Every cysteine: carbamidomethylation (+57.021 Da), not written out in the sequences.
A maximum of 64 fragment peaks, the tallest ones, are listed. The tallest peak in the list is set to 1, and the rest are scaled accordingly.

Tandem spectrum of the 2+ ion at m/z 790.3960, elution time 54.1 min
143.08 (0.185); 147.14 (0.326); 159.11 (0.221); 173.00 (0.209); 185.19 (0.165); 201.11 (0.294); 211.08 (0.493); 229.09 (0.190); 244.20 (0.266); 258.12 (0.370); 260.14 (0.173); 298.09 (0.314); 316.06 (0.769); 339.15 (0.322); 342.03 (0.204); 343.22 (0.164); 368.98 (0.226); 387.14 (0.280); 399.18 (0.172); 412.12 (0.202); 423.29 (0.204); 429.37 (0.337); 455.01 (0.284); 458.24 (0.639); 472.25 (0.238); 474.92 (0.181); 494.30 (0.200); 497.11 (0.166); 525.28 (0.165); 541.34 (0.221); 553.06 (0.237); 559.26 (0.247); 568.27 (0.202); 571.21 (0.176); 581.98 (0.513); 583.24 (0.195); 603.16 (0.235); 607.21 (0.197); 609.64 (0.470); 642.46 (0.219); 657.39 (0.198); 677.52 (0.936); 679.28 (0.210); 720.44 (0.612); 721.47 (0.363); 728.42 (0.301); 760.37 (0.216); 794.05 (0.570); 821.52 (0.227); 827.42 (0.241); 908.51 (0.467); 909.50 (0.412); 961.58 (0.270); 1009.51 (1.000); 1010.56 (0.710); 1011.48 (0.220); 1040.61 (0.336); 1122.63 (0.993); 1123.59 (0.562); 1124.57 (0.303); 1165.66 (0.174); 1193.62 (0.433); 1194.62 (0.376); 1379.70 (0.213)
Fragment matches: y1 (147.14), a2 (173.00), b2 (201.11), y2 (260.14), b3-18 (298.09), b3 (316.06), b4 (387.14), y3 (423.29), y8^2 (455.01), b5 (458.24), y4 (494.30), b6 (571.21), y6 (720.44), y6 M+1 (721.47), y7 (821.52), y8 (908.51), y9 (1009.51), y9 M+1 (1010.56), y10 (1122.63), y10 M+1 (1123.59), y11 (1193.62), y11 M+1 (1194.62), y13 (1379.70)
Suggested sequence: AEDAALTSTPEAYLK - high, 99%
Mass error: -0.2 ppm
Share of listed intensity explained: 46%
Precursor neutral mass: 1578.777 Da
Residues the ladder does not order: A1-E2, P10-E11

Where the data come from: The digestion used trypsin. Data were collected with HCD fragmentation on Orbitrap Fusion. Fragment tolerance: 0.5 m/z.